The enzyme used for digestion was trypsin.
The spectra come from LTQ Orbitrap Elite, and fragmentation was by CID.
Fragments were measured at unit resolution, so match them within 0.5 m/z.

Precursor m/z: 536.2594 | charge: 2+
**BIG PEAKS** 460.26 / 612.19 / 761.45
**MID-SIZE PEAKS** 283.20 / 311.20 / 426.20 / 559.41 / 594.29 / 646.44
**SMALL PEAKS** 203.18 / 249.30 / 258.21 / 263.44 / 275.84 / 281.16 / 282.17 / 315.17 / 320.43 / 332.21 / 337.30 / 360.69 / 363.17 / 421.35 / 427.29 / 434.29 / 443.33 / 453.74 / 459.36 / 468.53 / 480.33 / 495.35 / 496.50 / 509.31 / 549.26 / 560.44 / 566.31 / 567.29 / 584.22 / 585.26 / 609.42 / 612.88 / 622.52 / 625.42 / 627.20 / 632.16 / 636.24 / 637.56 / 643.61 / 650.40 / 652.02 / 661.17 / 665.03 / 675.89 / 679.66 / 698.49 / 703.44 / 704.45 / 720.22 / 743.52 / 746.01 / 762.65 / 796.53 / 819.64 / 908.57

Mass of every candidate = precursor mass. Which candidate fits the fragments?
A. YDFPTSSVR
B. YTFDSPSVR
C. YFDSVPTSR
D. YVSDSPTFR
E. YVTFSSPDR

C, namely YFDSVPTSR. b and y ions matched in the spectrum: 4 for A, 1 for B, 9 for C, 2 for D and 3 for E.

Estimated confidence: 0.99
Assignments: 460.26 -> y4+; 761.45 -> y7+; 612.19 -> b5+; 283.20 -> a2+; 594.29 -> b5-H2O+; 311.20 -> b2+; 426.20 -> b3+; 559.41 -> y5+; 646.44 -> y6+; 363.17 -> y3+; 443.33 -> y4-NH3+; 908.57 -> y8+; 427.29 -> b3+ M+1; 560.44 -> y5+ M+1